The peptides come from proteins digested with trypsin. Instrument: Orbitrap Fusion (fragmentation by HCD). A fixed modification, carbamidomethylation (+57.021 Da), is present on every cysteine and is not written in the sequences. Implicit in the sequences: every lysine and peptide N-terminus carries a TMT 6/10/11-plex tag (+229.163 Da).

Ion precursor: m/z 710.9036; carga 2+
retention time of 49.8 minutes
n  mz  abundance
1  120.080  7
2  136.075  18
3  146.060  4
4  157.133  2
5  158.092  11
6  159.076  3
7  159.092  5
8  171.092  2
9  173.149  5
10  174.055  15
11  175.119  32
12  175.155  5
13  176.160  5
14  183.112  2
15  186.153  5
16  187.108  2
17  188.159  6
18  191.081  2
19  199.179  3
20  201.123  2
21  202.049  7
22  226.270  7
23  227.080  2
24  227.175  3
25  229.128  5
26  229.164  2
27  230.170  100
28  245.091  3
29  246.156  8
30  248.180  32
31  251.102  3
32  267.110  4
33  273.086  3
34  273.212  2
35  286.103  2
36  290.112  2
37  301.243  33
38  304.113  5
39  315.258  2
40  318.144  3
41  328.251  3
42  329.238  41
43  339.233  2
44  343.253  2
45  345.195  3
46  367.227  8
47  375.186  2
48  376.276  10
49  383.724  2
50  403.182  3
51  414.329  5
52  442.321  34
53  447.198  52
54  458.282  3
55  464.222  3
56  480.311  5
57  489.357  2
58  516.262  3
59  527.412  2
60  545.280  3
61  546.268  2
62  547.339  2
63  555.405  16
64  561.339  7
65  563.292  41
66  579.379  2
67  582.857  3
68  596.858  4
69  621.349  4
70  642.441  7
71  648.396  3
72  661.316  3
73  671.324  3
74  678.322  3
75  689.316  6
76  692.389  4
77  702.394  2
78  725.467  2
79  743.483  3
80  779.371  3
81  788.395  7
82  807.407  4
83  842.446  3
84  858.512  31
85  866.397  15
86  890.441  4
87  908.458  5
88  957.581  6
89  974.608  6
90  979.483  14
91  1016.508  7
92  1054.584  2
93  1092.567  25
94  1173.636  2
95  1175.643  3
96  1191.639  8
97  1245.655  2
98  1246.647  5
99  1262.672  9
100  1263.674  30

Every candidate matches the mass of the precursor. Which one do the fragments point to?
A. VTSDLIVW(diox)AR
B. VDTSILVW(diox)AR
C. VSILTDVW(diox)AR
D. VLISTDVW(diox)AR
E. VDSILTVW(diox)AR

VLISTDVW(diox)AR, candidate D. b and y ion matches: 9 for A, 9 for B, 13 for C, 17 for D and 9 for E.

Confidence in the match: 0.90
Fragment ions: 175.119 [y(1)] | 246.156 [y(2)] | 464.222 [y(3)] | 563.292 [y(4)] | 678.322 [y(5)] | 779.371 [y(6)] | 866.397 [y(7)] | 979.483 [y(8)] | 1092.567 [y(9)] | 329.238 [b(1)] | 442.321 [b(2)] | 555.405 [b(3)] | 642.441 [b(4)] | 743.483 [b(5)] | 858.512 [b(6)] | 957.581 [b(7)] | 1175.643 [b(8)] | 158.092 [y(1)-NH3] | 229.128 [y(2)-NH3] | 447.198 [y(3)-NH3] | 545.280 [y(4)-H2O] | 546.268 [y(4)-NH3] | 725.467 [b(5)-H2O] | 301.243 [a(1)] | 414.329 [a(2)] | 527.412 [a(3)] | 702.394 [prec-NH3 2+] | 183.112 [int. IS-H2O] | 199.179 [int. LI-CO] | 201.123 [int. IS] | 227.175 [int. LI] | 286.103 [int. STD-H2O] | 290.112 [int. W(diox)A] | 304.113 [int. STD] | 318.144 [int. VW(diox)] | 403.182 [int. STDV] | 159.092 [imm. W] | 230.170 [tag ion]